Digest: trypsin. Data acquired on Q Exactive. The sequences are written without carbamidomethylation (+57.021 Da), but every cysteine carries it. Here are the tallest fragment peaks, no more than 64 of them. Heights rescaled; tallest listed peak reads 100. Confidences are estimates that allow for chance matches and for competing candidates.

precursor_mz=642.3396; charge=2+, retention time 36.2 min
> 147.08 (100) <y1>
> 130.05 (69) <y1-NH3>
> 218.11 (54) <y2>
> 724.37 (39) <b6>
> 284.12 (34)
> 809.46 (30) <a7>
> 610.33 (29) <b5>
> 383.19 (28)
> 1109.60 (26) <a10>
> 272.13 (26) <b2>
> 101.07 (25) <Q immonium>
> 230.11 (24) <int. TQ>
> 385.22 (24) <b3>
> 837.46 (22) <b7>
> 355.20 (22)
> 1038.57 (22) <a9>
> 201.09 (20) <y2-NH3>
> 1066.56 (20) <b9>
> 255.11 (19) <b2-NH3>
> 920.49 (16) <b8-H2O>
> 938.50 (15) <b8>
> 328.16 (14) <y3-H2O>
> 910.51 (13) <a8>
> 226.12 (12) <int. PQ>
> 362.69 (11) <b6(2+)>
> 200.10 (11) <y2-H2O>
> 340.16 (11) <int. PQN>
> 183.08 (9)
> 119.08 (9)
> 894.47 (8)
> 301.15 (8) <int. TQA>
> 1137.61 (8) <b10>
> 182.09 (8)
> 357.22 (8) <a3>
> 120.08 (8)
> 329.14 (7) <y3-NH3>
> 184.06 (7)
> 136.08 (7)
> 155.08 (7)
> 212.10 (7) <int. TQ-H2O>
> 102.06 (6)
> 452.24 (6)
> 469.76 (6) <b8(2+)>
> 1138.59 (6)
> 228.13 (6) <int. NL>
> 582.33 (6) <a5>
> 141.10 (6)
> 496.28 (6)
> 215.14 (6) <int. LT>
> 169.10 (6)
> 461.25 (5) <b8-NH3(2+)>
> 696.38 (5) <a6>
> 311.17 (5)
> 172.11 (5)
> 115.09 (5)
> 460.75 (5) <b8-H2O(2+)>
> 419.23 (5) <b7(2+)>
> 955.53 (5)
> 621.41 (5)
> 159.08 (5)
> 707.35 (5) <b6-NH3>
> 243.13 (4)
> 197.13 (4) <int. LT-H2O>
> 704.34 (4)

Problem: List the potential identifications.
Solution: DRLPQNLTQAQ
Match probability: 99%
Lower-ranked matches: nothing close

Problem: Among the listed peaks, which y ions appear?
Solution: y1 and y2.

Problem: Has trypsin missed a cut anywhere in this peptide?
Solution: 1 missed, following R2.

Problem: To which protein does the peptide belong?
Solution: 6-phosphogluconate dehydrogenase, decarboxylating (gnd, P21577), residues 438 to 448 (not unique: other genes encoding it, 1).